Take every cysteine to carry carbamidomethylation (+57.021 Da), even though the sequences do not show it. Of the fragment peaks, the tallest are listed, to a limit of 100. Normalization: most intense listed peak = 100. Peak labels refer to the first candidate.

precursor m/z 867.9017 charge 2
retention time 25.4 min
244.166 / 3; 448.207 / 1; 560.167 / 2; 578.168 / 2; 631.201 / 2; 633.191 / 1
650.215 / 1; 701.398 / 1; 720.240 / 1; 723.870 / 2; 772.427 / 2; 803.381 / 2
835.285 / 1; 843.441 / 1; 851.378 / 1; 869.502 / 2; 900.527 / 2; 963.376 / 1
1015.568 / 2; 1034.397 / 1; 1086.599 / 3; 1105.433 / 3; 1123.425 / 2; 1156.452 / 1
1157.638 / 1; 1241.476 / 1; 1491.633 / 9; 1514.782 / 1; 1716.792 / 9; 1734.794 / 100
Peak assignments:
1734.794	precursor
1491.633	b13
1086.599	y10
244.166	y2
1105.433	b10
772.427	y7
560.167	b4-H2O
900.527	y8
1015.568	y9
578.168	b4
803.381	y14++
631.201	b5-H2O
1034.397	b9
720.240	b6
835.285	b7
1157.638	y11
701.398	y6
963.376	b8
Possible sequences:
* ECCQAADKAACLLPK: almost certain, 99%
Modified residues: only the fixed ones | Formula: C70H119N21O24S3 | Calculated monoisotopic mass: 1733.7899 Da | Precursor mass error: -0.6 ppm | Bond coverage: 9 of 14 | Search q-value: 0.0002 | Precursor neutral mass: 1733.789 Da | Termini: one end was not made by the enzyme

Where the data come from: The sample is from Homo sapiens. Proteins were digested with trypsin. Mass spectrometer: maXis.